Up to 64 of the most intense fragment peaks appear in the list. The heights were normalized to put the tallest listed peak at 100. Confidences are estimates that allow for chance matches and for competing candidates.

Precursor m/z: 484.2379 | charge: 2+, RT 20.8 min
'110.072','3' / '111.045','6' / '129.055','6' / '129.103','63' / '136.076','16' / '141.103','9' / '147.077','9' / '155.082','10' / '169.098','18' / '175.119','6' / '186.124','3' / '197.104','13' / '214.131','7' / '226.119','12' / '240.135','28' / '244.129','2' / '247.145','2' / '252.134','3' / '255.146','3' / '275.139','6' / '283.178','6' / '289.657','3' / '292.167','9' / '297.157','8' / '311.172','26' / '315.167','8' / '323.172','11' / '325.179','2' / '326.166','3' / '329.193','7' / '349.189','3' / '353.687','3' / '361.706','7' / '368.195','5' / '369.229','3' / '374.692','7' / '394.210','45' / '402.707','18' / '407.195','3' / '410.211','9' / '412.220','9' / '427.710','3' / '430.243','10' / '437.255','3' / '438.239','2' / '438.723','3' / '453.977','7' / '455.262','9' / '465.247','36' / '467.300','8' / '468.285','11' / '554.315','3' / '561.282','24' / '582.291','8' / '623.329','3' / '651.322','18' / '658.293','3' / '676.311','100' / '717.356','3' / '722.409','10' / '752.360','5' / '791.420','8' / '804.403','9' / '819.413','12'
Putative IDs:
* YKDMTGPR: firm
Molecular formula: C41H66N12O13S; Theoretical neutral mass: 966.4593 Da; Cleavages seen: 6 of 7; Protein's organism: Homo sapiens; Residues the ladder does not order: G6-P7
Labelled peaks: 175.119 (y1 +R), 329.193 (y3 +GP), 430.243 (y4 +T), 561.282 (y5 +M), 676.311 (y6 +D), 804.403 (y7 +K), 402.707 (y7^2+), 292.167 (b2 +YK), 407.195 (b3 +D), 255.146 (y2-NH3), 658.293 (y6-H2O), 275.139 (b2-NH3), 136.076 (Y immonium)

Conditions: The sample was obtained from Homo sapiens. The digesting enzyme was trypsin. The experiment used HCD for fragmentation.